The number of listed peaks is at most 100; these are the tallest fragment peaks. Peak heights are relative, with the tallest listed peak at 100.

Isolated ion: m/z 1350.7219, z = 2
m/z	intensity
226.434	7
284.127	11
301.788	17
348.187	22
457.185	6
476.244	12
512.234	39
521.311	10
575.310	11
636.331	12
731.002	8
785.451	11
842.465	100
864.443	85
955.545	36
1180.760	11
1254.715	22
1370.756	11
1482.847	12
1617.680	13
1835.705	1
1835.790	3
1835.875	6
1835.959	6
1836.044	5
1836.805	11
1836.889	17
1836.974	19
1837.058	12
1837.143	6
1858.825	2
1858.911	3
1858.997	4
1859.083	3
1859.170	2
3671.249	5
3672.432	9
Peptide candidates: {"(pyro)-QKLPADLDPEQLDWILGPIVQSGGK": "highly likely, 90%"}
Calculated mass: 2699.4170 Da
Matched intensity: 68%
Bond coverage: 11 of 24
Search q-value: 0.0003
Source protein: FACT complex subunit (SMACR_03231, A0A8S8ZZT4)
Location: 58-82
Precursor neutral mass: 2699.429 Da
Residues the ladder does not order: Q1-A5, L7-D8, P9-Q11, L12-D13, W14-I15, P18-I19, S22-K25
Peak annotations: 348.19 [y4]; 476.24 [y5]; 512.23 [int PADLD]; 521.31 [b5]; 575.31 [y6]; 636.33 [b6]; 785.45 [y8]; 842.47 [y9]; 864.44 [b8]; 955.55 [y10]; 1254.72 [y12]; 1482.85 [y14]; 1836.97 [y17]

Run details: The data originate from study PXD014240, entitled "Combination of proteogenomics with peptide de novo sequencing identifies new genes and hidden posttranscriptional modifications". Taxonomy: Sordaria macrospora. The proteins were cleaved with trypsin.